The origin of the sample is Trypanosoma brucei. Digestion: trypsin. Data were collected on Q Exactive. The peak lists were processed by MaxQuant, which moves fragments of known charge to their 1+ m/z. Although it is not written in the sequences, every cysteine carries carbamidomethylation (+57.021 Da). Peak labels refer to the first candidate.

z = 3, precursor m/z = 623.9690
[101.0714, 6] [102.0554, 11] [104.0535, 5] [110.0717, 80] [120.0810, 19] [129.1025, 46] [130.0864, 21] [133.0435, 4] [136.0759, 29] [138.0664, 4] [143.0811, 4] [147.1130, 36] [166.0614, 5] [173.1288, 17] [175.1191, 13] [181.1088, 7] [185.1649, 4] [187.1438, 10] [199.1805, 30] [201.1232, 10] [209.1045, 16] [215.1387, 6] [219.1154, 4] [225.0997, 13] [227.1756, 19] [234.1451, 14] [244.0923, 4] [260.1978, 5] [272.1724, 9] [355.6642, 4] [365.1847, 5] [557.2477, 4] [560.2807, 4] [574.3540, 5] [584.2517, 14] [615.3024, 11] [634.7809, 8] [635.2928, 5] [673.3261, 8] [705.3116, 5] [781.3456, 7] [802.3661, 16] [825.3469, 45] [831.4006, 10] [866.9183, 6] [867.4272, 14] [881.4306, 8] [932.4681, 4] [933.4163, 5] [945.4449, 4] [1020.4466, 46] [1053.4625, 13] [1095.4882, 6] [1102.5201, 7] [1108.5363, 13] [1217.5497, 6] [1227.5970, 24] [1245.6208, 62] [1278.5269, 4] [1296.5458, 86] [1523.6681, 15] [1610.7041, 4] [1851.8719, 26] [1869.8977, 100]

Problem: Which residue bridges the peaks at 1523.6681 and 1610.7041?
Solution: A residue mass of 87.0320, that of serine (S), matches the observed gap of 87.0360.

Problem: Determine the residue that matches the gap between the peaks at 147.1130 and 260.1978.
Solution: The difference is 113.0848, which corresponds to leucine or isoleucine (L/I), residue mass 113.0841.

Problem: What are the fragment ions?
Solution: immonium E = 102.0554 | immonium H = 110.0717 | y_1-H2O = 129.1025 | y_1-NH3 = 130.0864 | y_1 = 147.1130 | a_2 = 181.1088 | b_2 = 209.1045 | y_2 = 260.1978 | b_6 2+ = 355.6642 | y_5 = 574.3540 | b_10 2+ = 584.2517 | b_12 2+ = 705.3116 | b_7 = 825.3469 | y_14 2+ = 831.4006 | y_15 2+ = 866.9183 | y_8 = 932.4681 | b_9 = 1053.4625 | b_11-H2O = 1278.5269 | b_11 = 1296.5458 | b_13 = 1523.6681 | b_14 = 1610.7041 | precursor = 1869.8977

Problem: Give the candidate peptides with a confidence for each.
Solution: HATREDDIDNEINSIK
Confidence: confident, 99%

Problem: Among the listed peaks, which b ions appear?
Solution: b2, b6, b7, b9, b10, b11, b12, b13 and b14.

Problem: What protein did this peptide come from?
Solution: Retrotransposon hot spot (RHS) protein, putative (25N24.150, Q585G9), residues 351 to 366 (not unique: other genes encoding it, 1).

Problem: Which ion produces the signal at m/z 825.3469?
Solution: The ion at m/z 825.3469 is b_7, corresponding to the first 7 residues (HATREDD), charge 1+.